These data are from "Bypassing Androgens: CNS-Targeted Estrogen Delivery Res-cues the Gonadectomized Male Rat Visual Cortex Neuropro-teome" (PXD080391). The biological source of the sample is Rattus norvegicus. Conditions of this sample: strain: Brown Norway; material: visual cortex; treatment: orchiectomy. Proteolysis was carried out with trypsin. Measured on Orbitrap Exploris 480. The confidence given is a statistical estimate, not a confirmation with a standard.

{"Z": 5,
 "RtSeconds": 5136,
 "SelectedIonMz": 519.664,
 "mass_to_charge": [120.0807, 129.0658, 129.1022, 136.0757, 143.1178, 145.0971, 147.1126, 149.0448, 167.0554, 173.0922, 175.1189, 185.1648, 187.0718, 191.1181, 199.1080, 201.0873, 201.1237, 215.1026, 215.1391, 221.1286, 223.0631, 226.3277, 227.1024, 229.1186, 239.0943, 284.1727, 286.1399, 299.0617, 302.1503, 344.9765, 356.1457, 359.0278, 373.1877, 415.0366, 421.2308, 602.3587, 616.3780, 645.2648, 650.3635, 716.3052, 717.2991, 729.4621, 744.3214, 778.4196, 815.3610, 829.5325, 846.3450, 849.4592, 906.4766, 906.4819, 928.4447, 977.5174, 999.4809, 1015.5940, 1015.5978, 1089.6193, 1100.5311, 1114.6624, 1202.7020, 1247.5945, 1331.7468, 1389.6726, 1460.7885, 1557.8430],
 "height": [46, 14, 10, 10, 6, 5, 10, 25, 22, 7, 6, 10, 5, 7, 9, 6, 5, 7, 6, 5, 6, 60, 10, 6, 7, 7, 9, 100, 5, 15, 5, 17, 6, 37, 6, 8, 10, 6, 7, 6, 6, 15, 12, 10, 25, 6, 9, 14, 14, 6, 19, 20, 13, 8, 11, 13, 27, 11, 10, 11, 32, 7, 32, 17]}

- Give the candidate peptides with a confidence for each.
  GATGHLLGAAGAVEAAFTALAC[Carbamidomethyl]YHHK
Confidence: 99%

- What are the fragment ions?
  120.0807,immonium F
129.0658,b2
129.1022,y1-H2O
136.0757,immonium Y
147.1126,y1
284.1727,y2
421.2308,y3
650.3635,b7
744.3214,y5
778.4196,b9
815.3610,y6
849.4592,b10
906.4766,b11
928.4447,y7
977.5174,b12
999.4809,y8
1100.5311,y9
1247.5945,y10
1389.6726,y12

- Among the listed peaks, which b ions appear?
  b2, b7, b9, b10, b11 and b12.